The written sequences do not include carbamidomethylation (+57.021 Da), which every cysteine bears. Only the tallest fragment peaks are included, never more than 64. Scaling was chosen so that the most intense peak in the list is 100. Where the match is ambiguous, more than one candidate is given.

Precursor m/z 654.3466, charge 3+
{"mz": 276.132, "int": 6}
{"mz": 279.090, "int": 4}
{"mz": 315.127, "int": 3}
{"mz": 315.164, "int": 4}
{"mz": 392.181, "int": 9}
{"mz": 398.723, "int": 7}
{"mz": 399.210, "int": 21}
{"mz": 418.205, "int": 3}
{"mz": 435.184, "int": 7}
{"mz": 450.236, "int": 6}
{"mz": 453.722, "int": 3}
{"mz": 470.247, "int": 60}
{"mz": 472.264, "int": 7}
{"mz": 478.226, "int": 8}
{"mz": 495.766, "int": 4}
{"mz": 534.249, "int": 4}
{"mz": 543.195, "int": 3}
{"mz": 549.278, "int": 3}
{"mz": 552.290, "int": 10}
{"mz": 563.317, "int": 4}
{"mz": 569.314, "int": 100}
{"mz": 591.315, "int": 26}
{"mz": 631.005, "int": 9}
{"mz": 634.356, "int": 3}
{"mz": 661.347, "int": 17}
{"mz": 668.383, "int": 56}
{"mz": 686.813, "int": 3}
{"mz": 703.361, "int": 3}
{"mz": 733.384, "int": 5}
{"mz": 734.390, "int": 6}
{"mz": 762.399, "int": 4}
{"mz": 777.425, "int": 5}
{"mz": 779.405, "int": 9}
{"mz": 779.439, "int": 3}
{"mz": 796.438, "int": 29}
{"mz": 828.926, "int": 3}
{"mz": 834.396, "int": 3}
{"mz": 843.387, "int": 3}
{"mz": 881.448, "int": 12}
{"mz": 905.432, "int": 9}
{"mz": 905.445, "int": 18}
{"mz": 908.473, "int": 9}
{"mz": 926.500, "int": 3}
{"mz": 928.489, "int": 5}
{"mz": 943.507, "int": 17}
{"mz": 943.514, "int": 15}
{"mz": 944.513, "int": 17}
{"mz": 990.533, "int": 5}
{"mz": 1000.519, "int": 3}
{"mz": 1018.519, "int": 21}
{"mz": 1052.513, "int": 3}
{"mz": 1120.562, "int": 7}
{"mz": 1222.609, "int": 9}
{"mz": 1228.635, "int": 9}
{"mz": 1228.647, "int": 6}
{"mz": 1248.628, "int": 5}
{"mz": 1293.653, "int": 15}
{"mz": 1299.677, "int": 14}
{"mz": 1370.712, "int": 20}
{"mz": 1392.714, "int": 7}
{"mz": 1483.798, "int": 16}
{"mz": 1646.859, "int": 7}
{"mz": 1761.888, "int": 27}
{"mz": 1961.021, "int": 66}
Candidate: AKDYIAAGDIFQVVASHR, 99%
PTMs: none; Formula: C88H137N25O26; Calculated monoisotopic mass: 1960.0167 Da; Error: +0.7 ppm; Intensity explained: 78%; Bond coverage: 13 of 17; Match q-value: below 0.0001; From protein: Anthranilate synthase component 1 (trpE, A0A0H3C9J6); Protein positions: 238-255; Organism: Caulobacter vibrioides; Observed mass: 1960.018 Da; Order taken from the database: A1-K2, G8-D9, S16-R18
Annotated peaks:
{"mz": 276.132, "int": 6} internal-FQ
{"mz": 279.090, "int": 4} unknown
{"mz": 315.127, "int": 3} internal-AAGD
{"mz": 315.164, "int": 4} b3
{"mz": 392.181, "int": 9} internal-DYI
{"mz": 398.723, "int": 7} y7++
{"mz": 399.210, "int": 21} y3
{"mz": 418.205, "int": 3} unknown
{"mz": 435.184, "int": 7} unknown
{"mz": 450.236, "int": 6} a4
{"mz": 453.722, "int": 3} unknown
{"mz": 470.247, "int": 60} y4
{"mz": 472.264, "int": 7} y8++
{"mz": 478.226, "int": 8} b4
{"mz": 495.766, "int": 4} unknown
{"mz": 534.249, "int": 4} unknown
{"mz": 543.195, "int": 3} unknown
{"mz": 549.278, "int": 3} unknown
{"mz": 552.290, "int": 10} y5-NH3
{"mz": 563.317, "int": 4} a5
{"mz": 569.314, "int": 100} y5
{"mz": 591.315, "int": 26} b5
{"mz": 631.005, "int": 9} unknown
{"mz": 634.356, "int": 3} unknown
{"mz": 661.347, "int": 17} unknown
{"mz": 668.383, "int": 56} y6
{"mz": 686.813, "int": 3} unknown
{"mz": 703.361, "int": 3} unknown
{"mz": 733.384, "int": 5} b7
{"mz": 734.390, "int": 6} unknown
{"mz": 762.399, "int": 4} unknown
{"mz": 777.425, "int": 5} unknown
{"mz": 779.405, "int": 9} y7-NH3
{"mz": 779.439, "int": 3} unknown
{"mz": 796.438, "int": 29} y7
{"mz": 828.926, "int": 3} unknown
{"mz": 834.396, "int": 3} unknown
{"mz": 843.387, "int": 3} unknown
{"mz": 881.448, "int": 12} y16++
{"mz": 905.432, "int": 9} b9
{"mz": 905.445, "int": 18} unknown
{"mz": 908.473, "int": 9} unknown
{"mz": 926.500, "int": 3} unknown
{"mz": 928.489, "int": 5} unknown
{"mz": 943.507, "int": 17} unknown
{"mz": 943.514, "int": 15} y8
{"mz": 944.513, "int": 17} y8 13C
{"mz": 990.533, "int": 5} unknown
{"mz": 1000.519, "int": 3} b10-H2O
{"mz": 1018.519, "int": 21} b10
{"mz": 1052.513, "int": 3} unknown
{"mz": 1120.562, "int": 7} unknown
{"mz": 1222.609, "int": 9} unknown
{"mz": 1228.635, "int": 9} unknown
{"mz": 1228.647, "int": 6} y11
{"mz": 1248.628, "int": 5} unknown
{"mz": 1293.653, "int": 15} b12
{"mz": 1299.677, "int": 14} y12
{"mz": 1370.712, "int": 20} y13
{"mz": 1392.714, "int": 7} b13
{"mz": 1483.798, "int": 16} y14
{"mz": 1646.859, "int": 7} y15
{"mz": 1761.888, "int": 27} y16
{"mz": 1961.021, "int": 66} precursor

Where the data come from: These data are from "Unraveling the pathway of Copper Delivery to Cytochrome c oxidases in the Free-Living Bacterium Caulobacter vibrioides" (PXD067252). The sample is from Caulobacter vibrioides NA1000. Enzyme used for proteolysis: trypsin. MS instrument: timsTOF Pro.